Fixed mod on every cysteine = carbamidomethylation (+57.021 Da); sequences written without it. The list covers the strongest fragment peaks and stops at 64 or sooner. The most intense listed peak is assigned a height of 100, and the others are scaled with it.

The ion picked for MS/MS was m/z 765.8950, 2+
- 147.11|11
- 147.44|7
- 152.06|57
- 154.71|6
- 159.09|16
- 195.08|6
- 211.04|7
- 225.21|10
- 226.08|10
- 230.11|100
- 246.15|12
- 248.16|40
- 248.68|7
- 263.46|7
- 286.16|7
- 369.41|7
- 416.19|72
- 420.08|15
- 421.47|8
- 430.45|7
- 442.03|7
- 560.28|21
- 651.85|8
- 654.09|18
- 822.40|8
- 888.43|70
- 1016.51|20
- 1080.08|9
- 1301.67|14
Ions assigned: 147.11 (y1 +K), 248.16 (y2 +T), 888.43 (y8), 1016.51 (y9 +K), 1301.67 (y11 +WV), 230.11 (b2 +TQ), 416.19 (b3 +W), 286.16 (internal WV), 159.09 (imm(W))
Candidate: TQWVKPDGEEITK
Estimated confidence: very high
Modifications: none
Chemical formula: C68H107N17O23
Monoisotopic mass: 1529.7726 Da
Precursor error: +1.9 ppm
Matched intensity: 60%
Backbone bonds with an ion: 6 of 12
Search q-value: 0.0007
Source protein: WW domain-containing protein ZK1098.1 (prp-40, P34600)
Species: Caenorhabditis elegans
Order taken from the database: T1-Q2, P6-I11

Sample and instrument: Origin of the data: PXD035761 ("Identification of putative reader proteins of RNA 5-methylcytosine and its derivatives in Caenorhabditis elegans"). Species sampled: Caenorhabditis elegans. Digested with trypsin. MS/MS acquired on Q Exactive. Where isotope peaks gave a fragment's charge, it was converted to its singly charged m/z.